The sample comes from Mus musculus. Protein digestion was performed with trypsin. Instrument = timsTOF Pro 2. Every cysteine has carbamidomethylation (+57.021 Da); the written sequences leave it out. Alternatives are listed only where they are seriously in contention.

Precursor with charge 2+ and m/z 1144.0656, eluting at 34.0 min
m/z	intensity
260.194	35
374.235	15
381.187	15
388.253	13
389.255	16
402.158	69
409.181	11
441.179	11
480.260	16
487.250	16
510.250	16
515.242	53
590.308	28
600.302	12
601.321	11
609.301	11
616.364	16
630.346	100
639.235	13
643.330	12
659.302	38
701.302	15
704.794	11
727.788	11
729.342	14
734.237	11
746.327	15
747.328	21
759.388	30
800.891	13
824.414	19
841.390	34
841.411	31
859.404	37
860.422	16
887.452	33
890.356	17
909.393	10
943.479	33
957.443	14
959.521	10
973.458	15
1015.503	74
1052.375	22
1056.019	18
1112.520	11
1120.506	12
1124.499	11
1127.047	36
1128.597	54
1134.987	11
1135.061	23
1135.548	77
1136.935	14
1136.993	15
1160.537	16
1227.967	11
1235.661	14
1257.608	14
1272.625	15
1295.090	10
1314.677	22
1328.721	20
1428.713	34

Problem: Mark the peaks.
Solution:
260.194	y2
402.158	b4
487.250	a5
515.242	b5
630.346	y6
659.302	b7
746.327	b8
759.388	y7
841.411	b9-H2O
859.404	b9
887.452	y8
943.479	y17²⁺
973.458	b10
1015.503	y9
1056.019	y19-H2O²⁺
1128.597	y10
1135.061	precursor-H2O²⁺
1135.548	precursor-NH3²⁺
1272.625	b12
1314.677	y11
1428.713	y12

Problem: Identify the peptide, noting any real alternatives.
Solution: ASQDIGSSLNWLQQEPDGTIK [0.99]
Probable co-eluting peptide: EAALTNEEVGADLEQVEVLQK (2+), giving y3 388.253, b6 600.302, y5 616.364, b7 729.342